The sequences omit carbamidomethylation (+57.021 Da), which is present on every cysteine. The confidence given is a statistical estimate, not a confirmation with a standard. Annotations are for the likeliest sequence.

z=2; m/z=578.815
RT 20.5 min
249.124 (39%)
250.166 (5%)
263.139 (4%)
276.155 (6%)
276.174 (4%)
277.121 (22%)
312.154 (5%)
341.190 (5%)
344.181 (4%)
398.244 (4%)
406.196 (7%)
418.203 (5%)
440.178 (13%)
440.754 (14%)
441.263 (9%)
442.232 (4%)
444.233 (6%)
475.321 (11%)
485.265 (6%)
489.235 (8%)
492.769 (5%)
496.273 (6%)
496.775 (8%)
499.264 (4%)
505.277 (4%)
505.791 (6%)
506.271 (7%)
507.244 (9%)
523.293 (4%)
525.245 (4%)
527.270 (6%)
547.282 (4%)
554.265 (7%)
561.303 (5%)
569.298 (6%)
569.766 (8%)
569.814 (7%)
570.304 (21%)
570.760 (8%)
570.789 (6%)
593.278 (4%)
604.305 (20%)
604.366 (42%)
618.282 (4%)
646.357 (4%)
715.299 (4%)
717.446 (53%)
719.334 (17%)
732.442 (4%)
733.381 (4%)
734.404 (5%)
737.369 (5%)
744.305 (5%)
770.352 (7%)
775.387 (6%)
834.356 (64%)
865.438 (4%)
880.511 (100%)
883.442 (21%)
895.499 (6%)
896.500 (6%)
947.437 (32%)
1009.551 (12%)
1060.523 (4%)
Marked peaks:
475.321  y_4
604.366  y_5
717.446  y_6
880.511  y_7
440.754  y_7++
1009.551  y_8
505.277  y_8++
277.121  b_2
440.178  b_3
496.273  y_8-H2O++
249.124  a_2
569.814  p-H2O++
570.304  p-NH3++
344.181  int. IET
406.196  int. EYI
507.244  int. YIET
Leading candidate: FEYIETVKK, almost certain
PTMs: none | Bond coverage: 5 of 8 | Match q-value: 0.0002 | Neutral mass: 1155.615 Da | Order taken from the database: T6-K9

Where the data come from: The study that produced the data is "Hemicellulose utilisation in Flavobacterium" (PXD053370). Sample source (organism): Flavobacterium sp. F52. Sample conditions: strain: DSM2064 (UW101); material: whole cells; medium: minimal A medium with xyloglucan. Protein cleavage by trypsin. Instrument | Orbitrap Fusion.